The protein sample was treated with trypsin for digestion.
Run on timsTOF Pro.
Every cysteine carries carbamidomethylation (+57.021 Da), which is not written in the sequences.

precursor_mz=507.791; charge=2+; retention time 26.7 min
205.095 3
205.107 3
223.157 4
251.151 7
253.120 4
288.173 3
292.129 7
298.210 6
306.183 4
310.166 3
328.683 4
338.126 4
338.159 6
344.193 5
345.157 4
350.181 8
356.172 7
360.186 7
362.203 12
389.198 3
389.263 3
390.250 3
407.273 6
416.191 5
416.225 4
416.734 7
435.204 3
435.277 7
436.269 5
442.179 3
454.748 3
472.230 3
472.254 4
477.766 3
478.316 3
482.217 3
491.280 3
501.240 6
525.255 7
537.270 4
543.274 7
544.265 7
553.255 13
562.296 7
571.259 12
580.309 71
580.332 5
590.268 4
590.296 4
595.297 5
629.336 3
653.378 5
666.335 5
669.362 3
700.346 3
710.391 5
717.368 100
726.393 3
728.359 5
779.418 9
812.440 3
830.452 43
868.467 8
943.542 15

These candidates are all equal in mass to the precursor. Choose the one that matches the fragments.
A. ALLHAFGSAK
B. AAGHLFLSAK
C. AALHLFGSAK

Answer: A
Matched b and y ions: 10 for A, 3 for B and 5 for C.

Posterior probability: 0.99
Annotation: y(4) 362.203, y(6) 580.309, y(7) 717.368, y(8) 830.452, y(9) 943.542, b(3) 298.210, b(4) 435.277, b(6) 653.378, b(7) 710.391, b(9) 868.467, y(4)-H2O 344.193, y(6)-H2O 562.296, y(7)-NH3 700.346, y(7)-H2O^2+ 350.181, y(8)-H2O 812.440, b(8)-H2O 779.418, FG internal 205.095, LH-CO internal 223.157, LH internal 251.151, FGS internal 292.129, HAF internal 356.172